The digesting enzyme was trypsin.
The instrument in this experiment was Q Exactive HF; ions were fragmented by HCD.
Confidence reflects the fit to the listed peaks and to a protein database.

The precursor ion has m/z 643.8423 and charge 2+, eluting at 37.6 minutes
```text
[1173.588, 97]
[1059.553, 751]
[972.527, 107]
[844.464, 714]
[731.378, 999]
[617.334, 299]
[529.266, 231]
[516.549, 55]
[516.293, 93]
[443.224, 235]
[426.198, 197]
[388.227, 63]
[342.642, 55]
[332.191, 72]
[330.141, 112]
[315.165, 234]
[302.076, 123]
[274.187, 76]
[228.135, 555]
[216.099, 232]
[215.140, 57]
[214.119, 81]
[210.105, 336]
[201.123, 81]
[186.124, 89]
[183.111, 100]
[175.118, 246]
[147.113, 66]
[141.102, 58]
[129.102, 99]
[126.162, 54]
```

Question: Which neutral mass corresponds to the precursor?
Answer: 1285.670 Da [(m/z − 1.00728) × 2].

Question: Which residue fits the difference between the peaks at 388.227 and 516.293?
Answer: A gap of 128.066 fits glutamine (Q), residue mass 128.059.

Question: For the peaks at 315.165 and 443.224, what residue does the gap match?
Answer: Taking the difference yields 128.059, in agreement with glutamine (Q), residue mass 128.059.

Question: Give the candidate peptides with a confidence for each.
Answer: INSQINTQNVR
Confidence: 99%

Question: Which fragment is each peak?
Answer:
- y1, 175.118
- internal NV-CO, 186.124
- internal NV, 214.119
- internal SQ, 216.099
- b2, 228.135
- y2, 274.187
- b3, 315.165
- internal NSQ, 330.141
- y3, 388.227
- b4-NH3, 426.198
- b4, 443.224
- y4, 516.293
- y5, 617.334
- y6, 731.378
- y7, 844.464
- y8, 972.527
- y9, 1059.553
- y10, 1173.588

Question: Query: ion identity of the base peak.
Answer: The m/z 731.378 peak is y6, meaning the last 6 residues (NTQNVR), charge 1+.

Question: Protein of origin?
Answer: histidine kinase (BSQ49_09400, A0A3S6QQQ2, Liquorilactobacillus hordei), residues 54 to 64.

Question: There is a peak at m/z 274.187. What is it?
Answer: The peak at m/z 274.187 belongs to y2, i.e. the last 2 residues (VR), charge 1+.